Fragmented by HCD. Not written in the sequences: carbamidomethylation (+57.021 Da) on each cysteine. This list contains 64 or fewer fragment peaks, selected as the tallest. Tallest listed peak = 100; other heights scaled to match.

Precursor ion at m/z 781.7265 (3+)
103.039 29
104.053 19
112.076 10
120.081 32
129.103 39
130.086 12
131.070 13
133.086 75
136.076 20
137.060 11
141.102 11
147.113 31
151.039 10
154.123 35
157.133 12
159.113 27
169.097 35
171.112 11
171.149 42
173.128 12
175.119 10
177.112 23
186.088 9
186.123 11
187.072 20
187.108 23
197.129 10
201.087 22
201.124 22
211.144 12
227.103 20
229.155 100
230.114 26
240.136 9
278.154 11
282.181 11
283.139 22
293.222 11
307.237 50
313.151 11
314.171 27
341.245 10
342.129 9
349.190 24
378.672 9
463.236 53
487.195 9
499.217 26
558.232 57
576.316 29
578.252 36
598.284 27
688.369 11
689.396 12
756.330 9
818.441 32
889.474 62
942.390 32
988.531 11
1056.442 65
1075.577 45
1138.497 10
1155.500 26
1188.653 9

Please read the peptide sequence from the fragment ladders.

From precursor m/z 781.7265 and charge 3+, the neutral mass comes to 2342.158 Da.

The y ladder begins at 19.018 (water plus a proton) and is read from the C-terminus:
y1 147.113: +128.095 = K
y2 278.154: +131.041 = M
y3 349.190: +71.036 = A
y4 463.236: +114.046 = N
y5 576.316: +113.080 = L/I
y6 689.396: +113.080 = L/I
y7 818.441: +129.045 = E
y8 889.474: +71.033 = A
y9 988.531: +99.057 = V
y10 1075.577: +87.046 = S
y11 1188.653: +113.076 = L/I
End of the y ladder to MH+: 1154.51 = a gap, left open

b series (read from the N-terminus; start 1.007, a proton):
b2 169.097: +168.090 = perhaps A + P (order unknown)
b3 240.136: +71.039 = A
b ion 558.232: +318.096 = a gap, left open
b ion 756.330: +198.098 = perhaps P + T (order unknown)
b ion 942.390: +186.060 = perhaps W, or A + D, or E + G (order unknown)
b ion 1056.442: +114.052 = N
b ion 1155.500: +99.058 = V

From these steps alone: [168.090 Da]A[318.096 Da][198.098 Da][186.060 Da]NVLSVAELLNAMK. L = Leu or Ile.

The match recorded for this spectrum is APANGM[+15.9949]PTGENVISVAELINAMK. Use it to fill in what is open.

The gap of 168.090 is AP, calculated 168.090.
The gap of 318.096 is NGM[+15.9949], calculated 318.100.
The gap of 198.098 is PT, calculated 198.100.
The gap of 186.060 is GE, calculated 186.064.
The peptide's calculated mass is 2342.161 Da.

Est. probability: 99%
Labelled peaks: 1056.442 b11; 889.474 y8; 558.232 b6; 463.236 y4; 1075.577 y10; 129.103 y1-H2O; 169.097 b2; 942.390 b10; 818.441 y7; 147.113 y1; 576.316 y5; 314.171 internal AEL; 598.284 internal PTGENV; 1155.500 b12; 499.217 internal PTGEN; 349.190 y3; 283.139 internal PAN; 104.053 M immonium; 130.086 y1-NH3; 689.396 y6; 278.154 y2; 988.531 y9; 141.102 a2; 1138.497 b12-NH3; 1188.653 y11; 487.195 internal PANGM[+15.9949]; 240.136 b3; 756.330 b8